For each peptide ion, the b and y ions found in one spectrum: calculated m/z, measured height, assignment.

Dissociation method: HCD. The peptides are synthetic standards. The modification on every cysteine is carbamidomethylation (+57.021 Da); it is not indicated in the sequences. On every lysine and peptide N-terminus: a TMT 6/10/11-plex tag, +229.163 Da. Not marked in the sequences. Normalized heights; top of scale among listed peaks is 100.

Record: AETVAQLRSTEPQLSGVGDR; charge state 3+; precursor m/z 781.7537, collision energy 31
175.119 78 y1
430.250 11 b2
464.746 11 y9^2+
549.827 22 b8^2+
630.366 11 b4
701.403 11 b5
708.388 100 b11^2+
820.944 22 b13^2+
829.462 22 b6
877.486 11 b14^2+
921.002 11 b15^2+
928.485 67 y9
949.513 11 b16^2+
957.506 22 y18^2+
999.047 11 b17^2+
1022.027 11 y19^2+
1085.071 78 b19^2+
1245.607 11 y12

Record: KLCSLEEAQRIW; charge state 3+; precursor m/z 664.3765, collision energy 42
205.097 25 y1
294.218 52 b1^2+
318.181 10 y2
350.760 21 b2^2+
430.775 47 b3^2+
474.282 80 y3
530.833 53 b5^2+
587.428 15 b1
595.354 100 b6^2+
602.341 34 y4
659.876 98 b7^2+
673.378 39 y5
695.394 41 b8^2+
700.512 4 b2
759.424 19 b9^2+
802.421 27 y6
860.543 4 b3
931.463 17 y7
947.575 5 b4
1044.547 10 y8
1060.659 4 b5
1131.579 14 y9
1189.702 4 b6
1291.610 10 y10
1318.744 4 b7
1389.781 2 b8
1404.694 11 y11

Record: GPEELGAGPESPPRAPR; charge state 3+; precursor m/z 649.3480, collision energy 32
175.119 16 y1
272.172 11 y2
287.192 21 b1
298.685 3 y5^2+
343.209 12 y3
347.211 27 y6^2+
384.244 2 b2
390.727 100 y7^2+
503.775 18 y9^2+
513.287 20 b3
532.286 19 y10^2+
567.804 8 y11^2+
596.315 13 y12^2+
642.330 57 b4
652.857 38 y13^2+
693.415 14 y6
717.378 16 y14^2+
755.414 18 b5
780.448 10 y7
781.900 2 y15^2+
802.418 10 b14^2+
812.435 32 b6
830.426 21 y16^2+
837.936 5 b15^2+
883.472 36 b7
886.462 19 b16^2+
909.490 2 y8
940.494 43 b8
1006.543 4 y9
1037.547 1 b9
1063.564 4 y10
1166.589 24 b10
1191.623 2 y12
1253.621 6 b11

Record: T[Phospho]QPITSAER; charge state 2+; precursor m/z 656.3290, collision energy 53
175.119 100 y1
304.162 8 y2
375.199 12 y3
411.184 6 b1
462.231 13 y4
539.243 9 b2
563.278 16 y5
676.362 7 y6
773.415 17 y7

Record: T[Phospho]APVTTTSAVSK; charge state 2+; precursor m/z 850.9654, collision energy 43
376.276 52 y1
411.184 43 b1
463.308 100 y2
562.376 41 y3
633.413 29 y4
720.445 32 y5
821.493 28 y6
922.541 17 y7
1023.588 25 y8
1122.657 4 y9
1219.710 15 y10
1290.747 8 y11

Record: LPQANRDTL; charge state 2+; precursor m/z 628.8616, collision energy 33
132.102 2 y1
233.150 4 y2
343.254 100 b1
440.307 1 b2
455.277 9 b6^2+
457.738 9 y8^2+
504.278 3 y4
512.790 28 b7^2+
563.314 6 b8^2+
568.366 8 b3
618.321 2 y5
639.403 6 b4
689.358 3 y6
753.446 3 b5
817.416 2 y7
914.469 57 y8